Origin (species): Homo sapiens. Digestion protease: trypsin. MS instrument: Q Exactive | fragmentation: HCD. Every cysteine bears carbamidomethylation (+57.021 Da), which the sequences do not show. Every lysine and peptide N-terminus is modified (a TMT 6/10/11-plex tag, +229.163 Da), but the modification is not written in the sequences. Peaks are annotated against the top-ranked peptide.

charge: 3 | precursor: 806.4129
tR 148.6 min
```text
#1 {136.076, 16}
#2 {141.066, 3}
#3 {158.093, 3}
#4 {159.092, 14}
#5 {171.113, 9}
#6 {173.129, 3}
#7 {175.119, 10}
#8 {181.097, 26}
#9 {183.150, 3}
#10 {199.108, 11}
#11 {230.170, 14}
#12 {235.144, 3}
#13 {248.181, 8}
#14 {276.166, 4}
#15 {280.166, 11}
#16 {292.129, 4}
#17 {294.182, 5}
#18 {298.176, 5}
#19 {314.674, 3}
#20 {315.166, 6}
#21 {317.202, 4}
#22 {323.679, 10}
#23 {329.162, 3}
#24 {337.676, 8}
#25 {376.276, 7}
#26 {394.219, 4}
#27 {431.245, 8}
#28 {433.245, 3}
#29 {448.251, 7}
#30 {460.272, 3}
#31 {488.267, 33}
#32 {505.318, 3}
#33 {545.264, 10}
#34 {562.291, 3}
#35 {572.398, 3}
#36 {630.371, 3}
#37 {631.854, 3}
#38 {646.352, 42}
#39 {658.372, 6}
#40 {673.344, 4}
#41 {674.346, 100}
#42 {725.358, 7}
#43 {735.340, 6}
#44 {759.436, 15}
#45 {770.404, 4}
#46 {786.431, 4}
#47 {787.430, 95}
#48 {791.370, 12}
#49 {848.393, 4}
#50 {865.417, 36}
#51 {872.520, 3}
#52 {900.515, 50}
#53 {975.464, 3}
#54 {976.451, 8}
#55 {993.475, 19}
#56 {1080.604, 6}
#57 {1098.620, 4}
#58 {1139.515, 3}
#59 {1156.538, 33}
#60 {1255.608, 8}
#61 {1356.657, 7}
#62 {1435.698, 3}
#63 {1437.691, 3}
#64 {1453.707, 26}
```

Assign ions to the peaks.
175.119 → y1 +R
276.166 → y2 +T
448.251 → y4 +AT
562.291 → y5 +N
725.358 → y6 +Y
317.202 → b1 +S
431.245 → b2 +N
488.267 → b3 +G
674.346 → b4 +W
787.430 → b5 +I
900.515 → b6 +L
1098.620 → b8 +PT
158.093 → y1-NH3
545.264 → y5-NH3
865.417 → y8-CH4SO
993.475 → y9-CH4SO
1156.538 → y10-CH4SO
1255.608 → y11-CH4SO
1356.657 → y12-CH4SO
1453.707 → y13-CH4SO
770.404 → b5-NH3
1080.604 → b8-H2O
460.272 → a3
646.352 → a4
759.436 → a5
872.520 → a6
171.113 → int PT-CO
181.097 → int PT-H2O
199.108 → int PT
280.166 → int PTV-H2O
292.129 → int YQ
298.176 → int PTV
136.076 → immonium Y
159.092 → immonium W
230.170 → tag ion

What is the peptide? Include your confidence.
SNGWILPTVYQGM(ox)YNATTR
Match probability: 85%
Could also be: something unlisted [15%]

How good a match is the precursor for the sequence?
Since the calculated m/z is 806.4089, the error works out to +5.0 ppm.

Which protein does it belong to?
Aflatoxin B1 aldehyde reductase member 2 (AKR7A2, O43488), residues 187 to 205.

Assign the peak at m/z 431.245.
Ion: b2. m/z: 431.245. Corresponds to the first 2 residues (SN), charge 1+.